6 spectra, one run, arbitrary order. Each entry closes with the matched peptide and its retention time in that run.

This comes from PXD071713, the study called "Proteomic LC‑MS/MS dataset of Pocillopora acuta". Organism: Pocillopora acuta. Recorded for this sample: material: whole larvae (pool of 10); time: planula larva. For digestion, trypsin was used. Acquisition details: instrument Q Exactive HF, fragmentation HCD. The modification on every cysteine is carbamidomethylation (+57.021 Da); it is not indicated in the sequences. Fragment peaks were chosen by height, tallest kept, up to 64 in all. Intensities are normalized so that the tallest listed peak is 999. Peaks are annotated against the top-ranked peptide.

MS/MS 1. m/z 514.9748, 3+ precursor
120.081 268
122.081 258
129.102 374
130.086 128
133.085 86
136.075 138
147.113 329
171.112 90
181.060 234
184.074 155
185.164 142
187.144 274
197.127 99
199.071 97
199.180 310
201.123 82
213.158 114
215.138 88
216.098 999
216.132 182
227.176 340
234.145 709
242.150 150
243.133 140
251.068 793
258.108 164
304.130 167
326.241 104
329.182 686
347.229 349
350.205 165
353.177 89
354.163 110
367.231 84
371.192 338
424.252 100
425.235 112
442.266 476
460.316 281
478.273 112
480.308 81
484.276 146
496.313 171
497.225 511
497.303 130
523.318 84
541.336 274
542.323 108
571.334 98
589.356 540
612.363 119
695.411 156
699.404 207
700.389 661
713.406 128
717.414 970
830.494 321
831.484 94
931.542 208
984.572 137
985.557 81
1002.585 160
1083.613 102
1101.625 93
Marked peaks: 147.113 is y1 +K | 234.145 is y2 +S | 347.229 is y3 +L | 460.316 is y4 +L | 589.356 is y5 +E | 717.414 is y6 +Q | 830.494 is y7 +L | 931.542 is y8 +T | 1002.585 is y9 +A | 216.098 is b2 +SQ | 329.182 is b3 +L | 442.266 is b4 +L | 541.336 is b5 +V | 1083.613 is b10 | 129.102 is y1-H2O | 130.086 is y1-NH3 | 216.132 is y2-H2O | 699.404 is y6-H2O | 700.389 is y6-NH3 | 350.205 is y6-H2O 2+ | 984.572 is y9-H2O | 985.557 is y9-NH3 | 542.323 is y10-H2O 2+ | 199.071 is b2-NH3 | 424.252 is b4-H2O | 425.235 is b4-NH3 | 523.318 is b5-H2O | 695.411 is b7-H2O | 171.112 is internal VA | 185.164 is internal LV-CO | 187.144 is internal TL-CO | 197.127 is internal TL-H2O | 199.180 is internal LL-CO | 201.123 is internal LS | 213.158 is internal LV | 215.138 is internal TL | 227.176 is internal LL | 242.150 is internal QL | 243.133 is internal EL | 258.108 is internal QE | 326.241 is internal LLV | 371.192 is internal LQE | 484.276 is internal LQEL
Top hit: SQLLVATLQELLSK (confidence 0.99)
Recorded at 55.3 min

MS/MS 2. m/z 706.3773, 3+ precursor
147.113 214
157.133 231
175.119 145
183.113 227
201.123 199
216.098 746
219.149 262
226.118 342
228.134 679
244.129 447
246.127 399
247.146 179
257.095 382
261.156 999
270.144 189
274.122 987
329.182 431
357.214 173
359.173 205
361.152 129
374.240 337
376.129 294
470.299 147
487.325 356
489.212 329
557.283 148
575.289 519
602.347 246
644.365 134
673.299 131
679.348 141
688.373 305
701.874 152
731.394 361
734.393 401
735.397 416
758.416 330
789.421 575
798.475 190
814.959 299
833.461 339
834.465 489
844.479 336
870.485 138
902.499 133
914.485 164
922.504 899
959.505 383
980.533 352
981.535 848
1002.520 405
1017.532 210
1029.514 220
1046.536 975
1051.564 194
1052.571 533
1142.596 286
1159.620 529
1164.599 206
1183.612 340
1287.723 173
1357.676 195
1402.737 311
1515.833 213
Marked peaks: 147.113 is y1 +K | 261.156 is y2 +N | 374.240 is y3 +I | 487.325 is y4 +L | 602.347 is y5 +D | 731.394 is y6 +E | 844.479 is y7 +L | 959.505 is y8 +D | 1046.536 is y9 +S | 1159.620 is y10 +L | 1287.723 is y11 +K | 644.365 is y11 2+ | 1402.737 is y12 +D | 701.874 is y12 2+ | 1515.833 is y13 +L | 758.416 is y13 2+ | 814.959 is y14 2+ +I | 922.504 is y16 2+ +SQ | 1002.520 is y17 2+ +C | 274.122 is b2 +LC | 361.152 is b3 +S | 489.212 is b4 +Q | 244.129 is y2-NH3 | 357.214 is y3-NH3 | 470.299 is y4-NH3 | 1029.514 is y9-NH3 | 1142.596 is y10-NH3 | 246.127 is a2 | 183.113 is internal LS-H2O | 201.123 is internal LS | 216.098 is internal SQ | 329.182 is internal SQI | 376.129 is internal CSQ
Top hit: LCSQILDKLSDLEDLINK (confidence 0.99)
Likely co-fragmented peptide: LNMAFVANLFNR/2 at m/z 705.37, with 175.119 is y1 | 228.134 is b2 | 359.173 is b3 | 734.393 is y6 | 833.461 is y7 | 980.533 is y8 | 1051.564 is y9
Recorded at 48.2 min

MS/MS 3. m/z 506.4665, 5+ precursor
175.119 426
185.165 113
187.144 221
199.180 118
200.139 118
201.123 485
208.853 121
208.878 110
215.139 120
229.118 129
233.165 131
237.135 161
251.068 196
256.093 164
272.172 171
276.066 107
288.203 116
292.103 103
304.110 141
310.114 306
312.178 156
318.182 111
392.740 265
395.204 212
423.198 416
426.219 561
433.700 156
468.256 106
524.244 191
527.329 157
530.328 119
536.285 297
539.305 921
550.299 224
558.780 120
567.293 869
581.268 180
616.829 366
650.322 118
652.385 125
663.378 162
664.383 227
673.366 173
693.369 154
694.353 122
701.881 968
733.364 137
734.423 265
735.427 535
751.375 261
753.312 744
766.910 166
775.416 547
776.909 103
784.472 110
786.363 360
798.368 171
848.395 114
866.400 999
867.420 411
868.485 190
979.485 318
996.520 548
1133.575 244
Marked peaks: 175.119 is y1 +R | 312.178 is y2 +H | 426.219 is y3 +N | 539.305 is y4 +L | 652.385 is y5 +L | 996.520 is y8 +ENT | 1133.575 is y9 +H | 567.293 is y9 2+ | 616.829 is y10 2+ +V | 673.366 is y11 2+ +I | 701.881 is y12 2+ +G | 468.256 is y12 3+ | 775.416 is y13 2+ +F | 423.198 is b4 | 536.285 is b5 +I | 694.353 is b7 +TG | 751.375 is b8 +G | 866.400 is b9 +D | 433.700 is b9 2+ | 979.485 is b10 +L | 318.182 is y5-NH3 2+ | 735.427 is y6-H2O | 558.780 is y9-NH3 2+ | 693.369 is y12-NH3 2+ | 733.364 is b8-H2O | 848.395 is b9-H2O | 395.204 is a4 | 187.144 is internal IT-CO | 201.123 is internal DL-CO | 215.139 is internal IT | 229.118 is internal DL | 237.135 is internal VH | 310.114 is internal GDH
Top hit: IGDHITGGDLFGIVHENTLLNHR (confidence 0.99)
Recorded at 36.3 min

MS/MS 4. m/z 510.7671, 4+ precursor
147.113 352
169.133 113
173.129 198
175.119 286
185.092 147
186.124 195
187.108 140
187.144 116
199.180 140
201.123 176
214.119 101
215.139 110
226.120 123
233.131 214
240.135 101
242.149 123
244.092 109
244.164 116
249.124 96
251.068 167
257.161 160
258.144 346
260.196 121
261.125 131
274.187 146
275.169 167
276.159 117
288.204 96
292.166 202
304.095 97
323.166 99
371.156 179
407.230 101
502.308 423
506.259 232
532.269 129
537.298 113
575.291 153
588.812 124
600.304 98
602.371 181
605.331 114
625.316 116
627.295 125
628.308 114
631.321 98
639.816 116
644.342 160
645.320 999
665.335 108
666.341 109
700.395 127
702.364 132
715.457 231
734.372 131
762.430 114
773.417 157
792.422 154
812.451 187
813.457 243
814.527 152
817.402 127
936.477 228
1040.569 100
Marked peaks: 147.113 is y1 +K | 275.169 is y2 +Q | 645.320 is y6 | 323.166 is y6 2+ | 773.417 is y7 +K | 936.477 is y8 +Y | 575.291 is y10 2+ +NV | 639.816 is y11 2+ +E | 261.125 is b2 +M[+15.9949]L | 502.308 is b4 +KI | 762.430 is b6 +PY | 257.161 is y2-H2O | 258.144 is y2-NH3 | 625.316 is b10-H2O 2+ | 817.402 is b14-NH3 2+ | 233.131 is a2 | 506.259 is precursor-H2O 4+ | 371.156 is internal PGTD
Top hit: M[+15.9949]LKIPYENVYKPGTDQK (confidence 0.99)
Recorded at 26.3 min

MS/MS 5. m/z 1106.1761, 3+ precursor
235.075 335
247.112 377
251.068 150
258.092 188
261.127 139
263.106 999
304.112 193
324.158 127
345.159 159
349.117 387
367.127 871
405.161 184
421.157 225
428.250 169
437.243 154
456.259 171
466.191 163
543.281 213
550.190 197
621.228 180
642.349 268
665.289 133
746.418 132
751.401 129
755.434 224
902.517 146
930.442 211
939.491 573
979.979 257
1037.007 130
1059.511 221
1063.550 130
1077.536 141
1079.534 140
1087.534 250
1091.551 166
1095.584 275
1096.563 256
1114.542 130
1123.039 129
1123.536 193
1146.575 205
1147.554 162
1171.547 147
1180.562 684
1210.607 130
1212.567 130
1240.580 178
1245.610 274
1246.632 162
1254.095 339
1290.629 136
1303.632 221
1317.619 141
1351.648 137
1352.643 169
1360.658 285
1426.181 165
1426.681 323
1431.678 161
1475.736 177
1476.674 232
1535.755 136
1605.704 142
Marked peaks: 367.127 is y3 +M[+15.9949]SN | 466.191 is y4 +V | 428.250 is b4 | 543.281 is b5 +D | 642.349 is b6 +V | 755.434 is b7 +L | 1146.575 is b10 +FED | 1431.678 is b13 +VGE | 930.442 is b17 2+ | 979.979 is b18 2+ +V | 1037.007 is b19 2+ +N | 1087.534 is b20 2+ +T | 1123.039 is b21 2+ +A | 1180.562 is b22 2+ +D | 1254.095 is b23 2+ +F | 1303.632 is b24 2+ +V | 1360.658 is b25 2+ +N | 1426.181 is b26 2+ +M | 349.117 is y3-H2O | 1114.542 is b21-NH3 2+ | 1171.547 is b22-H2O 2+ | 1351.648 is b25-H2O 2+ | 345.159 is internal VNM | 1123.536 is b21 2+ isotope | 1426.681 is b26 2+ isotope
Top hit: AKEVDVLFEDVGEHAGYVNTADFVNMVM[+15.9949]SN (confidence 0.99)
Recorded at 45.1 min

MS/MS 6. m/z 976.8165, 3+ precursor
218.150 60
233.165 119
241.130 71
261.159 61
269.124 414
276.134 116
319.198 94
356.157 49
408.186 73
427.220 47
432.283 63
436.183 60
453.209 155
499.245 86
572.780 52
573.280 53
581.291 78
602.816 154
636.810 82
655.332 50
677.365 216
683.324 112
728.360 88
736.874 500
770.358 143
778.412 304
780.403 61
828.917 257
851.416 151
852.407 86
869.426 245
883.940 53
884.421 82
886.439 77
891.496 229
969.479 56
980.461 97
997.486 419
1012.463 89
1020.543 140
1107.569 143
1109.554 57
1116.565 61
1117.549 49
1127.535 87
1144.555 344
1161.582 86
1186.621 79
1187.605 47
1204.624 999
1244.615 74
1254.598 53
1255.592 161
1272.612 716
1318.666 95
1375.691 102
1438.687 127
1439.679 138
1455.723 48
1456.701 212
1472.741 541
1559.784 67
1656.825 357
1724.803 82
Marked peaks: 218.150 is y2 +AK | 319.198 is y3 +T | 432.283 is y4 +L | 677.365 is y7 +GGM | 778.412 is y8 +T | 891.496 is y9 +L | 1020.543 is y10 +E | 1107.569 is y11 +S | 1204.624 is y12 +P | 602.816 is y12 2+ | 1318.666 is y13 +N | 1375.691 is y14 +G | 1472.741 is y15 +P | 736.874 is y15 2+ | 1559.784 is y16 +S | 1656.825 is y17 +P | 828.917 is y17 2+ | 261.159 is b2 +FL | 683.324 is b6 | 770.358 is b7 +S | 869.426 is b8 +V | 997.486 is b9 +Q | 499.245 is b9 2+ | 1144.555 is b10 +F | 572.780 is b10 2+ | 1272.612 is b11 +Q | 636.810 is b11 2+ | 1456.701 is b13 +PS | 1724.803 is b16 +PGN | 1186.621 is y12-H2O | 1187.605 is y12-NH3 | 1455.723 is y15-NH3 | 728.360 is y15-NH3 2+ | 883.940 is y18-H2O 2+ | 851.416 is b8-H2O | 852.407 is b8-NH3 | 980.461 is b9-NH3 | 1127.535 is b10-NH3 | 1254.598 is b11-H2O | 1255.592 is b11-NH3 | 1438.687 is b13-H2O | 1439.679 is b13-NH3 | 233.165 is a2 | 655.332 is a6 | 1116.565 is a10 | 1244.615 is a11 | 269.124 is internal PGN | 276.134 is internal QF | 356.157 is internal SPGN | 427.220 is internal PSEL | 453.209 is internal PSPGN | 573.280 is b10 2+ isotope
Top hit: FLNNGHSVQFQPSPGNPSELTGGMLTAK (confidence 0.99)
Recorded at 34.7 min